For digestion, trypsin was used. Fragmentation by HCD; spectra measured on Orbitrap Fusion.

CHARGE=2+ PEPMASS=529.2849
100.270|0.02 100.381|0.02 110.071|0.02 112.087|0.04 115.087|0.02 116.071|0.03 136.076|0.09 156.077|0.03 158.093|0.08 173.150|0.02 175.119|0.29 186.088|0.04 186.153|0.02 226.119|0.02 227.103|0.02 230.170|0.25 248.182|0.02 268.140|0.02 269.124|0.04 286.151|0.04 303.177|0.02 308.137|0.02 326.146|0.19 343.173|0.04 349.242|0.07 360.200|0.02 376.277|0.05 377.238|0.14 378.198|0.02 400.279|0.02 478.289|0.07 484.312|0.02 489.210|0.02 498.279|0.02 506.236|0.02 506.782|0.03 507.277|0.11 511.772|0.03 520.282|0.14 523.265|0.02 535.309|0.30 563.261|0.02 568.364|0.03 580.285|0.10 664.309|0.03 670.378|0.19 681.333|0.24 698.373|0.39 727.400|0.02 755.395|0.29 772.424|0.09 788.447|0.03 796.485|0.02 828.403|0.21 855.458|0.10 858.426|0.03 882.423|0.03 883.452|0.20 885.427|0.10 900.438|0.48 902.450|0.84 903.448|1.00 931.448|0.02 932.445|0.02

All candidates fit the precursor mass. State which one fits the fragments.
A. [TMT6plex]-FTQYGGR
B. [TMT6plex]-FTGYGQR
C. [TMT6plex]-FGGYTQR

B - [TMT6plex]-FTGYGQR.

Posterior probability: 99%
Peak labels: [(175.12, "y1 +R"), (303.18, "y2 +Q"), (360.20, "y3 +G"), (523.27, "y4 +Y"), (580.29, "y5 +G"), (681.33, "y6 +T"), (377.24, "b1 +[TMT6plex]-F"), (478.29, "b2 +T"), (535.31, "b3 +G"), (698.37, "b4 +Y"), (755.40, "b5 +G"), (883.45, "b6 +Q"), (158.09, "y1-NH3"), (286.15, "y2-NH3"), (343.17, "y3-NH3"), (506.24, "y4-NH3"), (563.26, "y5-NH3"), (664.31, "y6-NH3"), (349.24, "a1"), (670.38, "a4"), (727.40, "a5"), (855.46, "a6"), (520.28, "precursor-H2O²⁺"), (112.09, "imm. R-NH3"), (136.08, "imm. Y"), (230.17, "tag ion")]